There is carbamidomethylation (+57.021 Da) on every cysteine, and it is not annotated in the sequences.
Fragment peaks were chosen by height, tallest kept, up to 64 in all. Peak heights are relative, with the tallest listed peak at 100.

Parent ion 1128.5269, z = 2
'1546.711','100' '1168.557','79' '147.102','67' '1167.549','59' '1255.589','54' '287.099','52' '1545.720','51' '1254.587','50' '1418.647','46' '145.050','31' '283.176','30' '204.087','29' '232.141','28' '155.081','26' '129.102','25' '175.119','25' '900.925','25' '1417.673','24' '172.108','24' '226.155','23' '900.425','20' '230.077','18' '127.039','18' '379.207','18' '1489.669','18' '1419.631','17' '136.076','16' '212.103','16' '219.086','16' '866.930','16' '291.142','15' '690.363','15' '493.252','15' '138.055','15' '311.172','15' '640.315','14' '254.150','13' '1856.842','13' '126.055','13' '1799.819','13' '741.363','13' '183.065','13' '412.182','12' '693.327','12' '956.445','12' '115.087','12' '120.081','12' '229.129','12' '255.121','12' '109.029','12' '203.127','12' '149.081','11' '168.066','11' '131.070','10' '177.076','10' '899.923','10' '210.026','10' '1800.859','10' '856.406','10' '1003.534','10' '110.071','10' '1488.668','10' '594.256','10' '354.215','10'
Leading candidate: DNGLGPGVGAYSPN[Deamidated]TNTFNFGR, 45% or DNGLGPGVGAYSPNTN[Deamidated]TFNFGR, 45%
The site of the modification is ambiguous.
From protein: Uncharacterized protein (CHLRE_08g358561v5, A0A2K3DGA2)
Position in protein: 99-120
Neutral mass: 2255.039 Da
Ion assignments, assuming the first: 175.119 (y1) | 232.141 (y2) | 379.207 (y3) | 493.252 (y4) | 640.315 (y5) | 741.363 (y6) | 956.445 (y8) | 1168.557 (y10) | 1255.589 (y11) | 1418.647 (y12) | 1489.669 (y13) | 1546.711 (y14) | 1799.819 (y17) | 900.425 (y17^2) | 1856.842 (y18) | 230.077 (b2) | 287.099 (b3) | 594.256 (b7-17) | 693.327 (b8-17) | 1167.549 (b13-18) | 155.081 (internal GP) | 212.103 (internal GPG) | 254.150 (internal PGV) | 311.172 (internal GPGV) | 120.081 (imm. F) | 136.076 (imm. Y) | 900.925 (y17^2 13C)

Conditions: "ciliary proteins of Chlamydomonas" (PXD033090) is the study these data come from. The biological source of the sample is Chlamydomonas reinhardtii. Sample conditions: strain: 21gr (CC-1690, mt+); genotype: wild type; material: cilia. Digestion protease: trypsin. MS/MS on Q Exactive HF, fragmentation by HCD.